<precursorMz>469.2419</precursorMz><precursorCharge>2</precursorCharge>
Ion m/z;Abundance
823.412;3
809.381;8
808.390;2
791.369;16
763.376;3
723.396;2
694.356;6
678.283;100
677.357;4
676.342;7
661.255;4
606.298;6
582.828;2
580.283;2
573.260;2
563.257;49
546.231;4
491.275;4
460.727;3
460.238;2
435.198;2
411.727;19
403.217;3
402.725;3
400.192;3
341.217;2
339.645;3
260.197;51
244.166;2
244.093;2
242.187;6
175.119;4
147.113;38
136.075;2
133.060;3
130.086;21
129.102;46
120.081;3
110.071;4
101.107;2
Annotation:
101.11 imm(K)
129.10 y1-H2O
130.09 y1-NH3
136.08 imm(Y)
147.11 y1
242.19 y2-H2O
244.09 b2
260.20 y2
339.65 b5^2
400.19 b3
402.73 y6-H2O^2
403.22 y6-NH3^2
411.73 y6^2
435.20 internal-RYD
460.24 parent-H2O^2
460.73 parent-NH3^2
546.23 b4-NH3
563.26 b4
661.26 b5-NH3
677.36 y5-NH3
678.28 b5
763.38 a6
791.37 b6
First choice: DQRYDLK
Conf.: secure, 99%
Close rivals: -
Modified residues: none | Monoisotopic mass: 936.4665 Da | Matched intensity: 86% | Bond coverage: 6 of 6 | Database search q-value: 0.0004 | Source protein: SsrA-binding protein (smpB, B2ULK9) | Position in protein: 128-134 | Species: Akkermansia muciniphila | Neutral mass: 936.469 Da | Order not shown by the fragments: none

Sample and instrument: Species of origin: Akkermansia muciniphila ATCC BAA-835. Conditions of this sample: strain: MucT (ATCC BAA-835); material: cells; medium: basal medium; treatment: vehicle control; time: 21 h. The proteins underwent trypsin digestion. Peptides were fragmented with HCD and the spectra were recorded on Orbitrap Exploris 480.